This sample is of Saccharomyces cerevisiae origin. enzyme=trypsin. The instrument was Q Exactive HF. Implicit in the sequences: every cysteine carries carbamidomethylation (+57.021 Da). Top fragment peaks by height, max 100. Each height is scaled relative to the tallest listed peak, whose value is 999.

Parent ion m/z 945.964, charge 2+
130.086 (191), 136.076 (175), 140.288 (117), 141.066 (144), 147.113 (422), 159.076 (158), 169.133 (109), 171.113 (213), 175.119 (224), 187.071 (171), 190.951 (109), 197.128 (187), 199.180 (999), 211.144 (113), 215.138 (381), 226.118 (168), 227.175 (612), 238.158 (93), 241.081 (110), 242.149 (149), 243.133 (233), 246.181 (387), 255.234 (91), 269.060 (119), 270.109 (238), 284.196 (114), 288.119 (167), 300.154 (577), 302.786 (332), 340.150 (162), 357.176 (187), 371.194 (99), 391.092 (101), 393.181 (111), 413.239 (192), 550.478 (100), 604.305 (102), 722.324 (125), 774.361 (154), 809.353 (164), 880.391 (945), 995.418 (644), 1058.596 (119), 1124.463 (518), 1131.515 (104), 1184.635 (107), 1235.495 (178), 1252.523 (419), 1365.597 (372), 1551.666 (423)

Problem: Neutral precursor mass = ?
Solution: The m/z less the proton mass (1.00728), all multiplied by 2, is 1889.913 Da.

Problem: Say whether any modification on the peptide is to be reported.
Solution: The answer is no.

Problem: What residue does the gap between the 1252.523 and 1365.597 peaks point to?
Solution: A difference of 113.074 is observed; it matches leucine or isoleucine (L/I), residue mass 113.084.

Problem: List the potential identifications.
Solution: LILGELQEDASTNATCR (confidence 99%)

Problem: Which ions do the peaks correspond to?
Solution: 141.066 internal AS-H2O, 159.076 internal AS, 171.113 internal LG, 175.119 y1+, 187.071 internal GE, 199.180 a2+, 215.138 internal EL-CO, 227.175 b2+, 242.149 internal LQ, 243.133 internal EL, 284.196 internal ILG, 300.154 internal LGE, 371.194 internal ELQ, 413.239 internal ILGE, 722.324 y6+, 809.353 y7+, 880.391 y8+, 995.418 y9+, 1124.463 y10+, 1235.495 y11-NH3+, 1252.523 y11+, 1365.597 y12+, 1551.666 y14+

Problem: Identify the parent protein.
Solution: Uncharacterized protein ANR2 (ANR2, P36090), residues 362 to 378.